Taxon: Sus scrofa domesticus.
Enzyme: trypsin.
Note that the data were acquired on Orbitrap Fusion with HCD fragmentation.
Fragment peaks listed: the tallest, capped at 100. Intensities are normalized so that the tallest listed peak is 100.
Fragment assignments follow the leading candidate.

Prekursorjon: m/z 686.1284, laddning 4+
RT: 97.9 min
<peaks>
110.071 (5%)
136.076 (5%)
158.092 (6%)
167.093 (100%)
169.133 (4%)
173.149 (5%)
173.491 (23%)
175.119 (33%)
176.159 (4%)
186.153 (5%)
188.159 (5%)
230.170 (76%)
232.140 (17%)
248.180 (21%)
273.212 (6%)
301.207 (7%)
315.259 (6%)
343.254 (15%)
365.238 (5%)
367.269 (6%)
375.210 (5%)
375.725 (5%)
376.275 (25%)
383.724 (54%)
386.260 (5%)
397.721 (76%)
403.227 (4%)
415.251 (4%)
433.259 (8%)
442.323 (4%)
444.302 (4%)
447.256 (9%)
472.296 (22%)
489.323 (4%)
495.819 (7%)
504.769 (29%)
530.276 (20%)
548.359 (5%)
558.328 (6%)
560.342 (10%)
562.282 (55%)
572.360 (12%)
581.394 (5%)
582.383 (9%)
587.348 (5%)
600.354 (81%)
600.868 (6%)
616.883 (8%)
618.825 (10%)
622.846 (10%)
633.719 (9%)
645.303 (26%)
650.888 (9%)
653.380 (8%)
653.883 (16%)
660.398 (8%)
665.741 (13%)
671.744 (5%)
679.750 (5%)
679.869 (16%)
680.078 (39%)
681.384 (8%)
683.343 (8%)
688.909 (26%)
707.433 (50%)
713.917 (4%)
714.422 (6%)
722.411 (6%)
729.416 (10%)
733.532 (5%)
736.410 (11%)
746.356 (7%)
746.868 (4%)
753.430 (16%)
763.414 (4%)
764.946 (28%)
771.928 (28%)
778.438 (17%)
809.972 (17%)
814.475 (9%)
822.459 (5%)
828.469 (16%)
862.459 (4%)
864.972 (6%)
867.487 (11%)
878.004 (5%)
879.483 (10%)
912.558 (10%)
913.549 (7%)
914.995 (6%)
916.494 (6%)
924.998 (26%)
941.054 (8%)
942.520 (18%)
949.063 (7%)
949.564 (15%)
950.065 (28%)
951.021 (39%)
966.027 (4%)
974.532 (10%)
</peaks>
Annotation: [(110.07, "Imm-H"), (230.17, "cleaved tag"), (315.26, "a1"), (343.25, "b1"), (367.27, "y2^2"), (376.28, "y1"), (397.72, "b4^2"), (444.30, "a2"), (447.26, "b5^2"), (472.30, "b2"), (495.82, "y4^2"), (504.77, "b6^2"), (560.34, "y5^2"), (562.28, "b7^2"), (572.36, "a3"), (600.35, "b3"), (616.88, "y6^2"), (618.83, "b8^2"), (660.40, "y7^2"), (683.34, "b9^2"), (688.91, "y8^2"), (733.53, "y2"), (753.43, "y9^2"), (809.97, "y10^2"), (867.49, "y11^2"), (916.49, "y12-NH3^2"), (925.00, "y12^2"), (966.03, "y13-NH3^2"), (974.53, "y13^2")]
Candidate: [+229.1629]-LEQH[+57.0215]VDDLEGSLEQEK[+229.1629]K[+229.1629] - 0.90
Elemental formula: C110[13C]12H200N27[15N]3O40
Monoisotopic mass: 2740.4852 Da
Precursor error: -0.2 ppm
Backbone bonds with an ion: 15 of 16
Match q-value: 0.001
Neutral mass: 2740.484 Da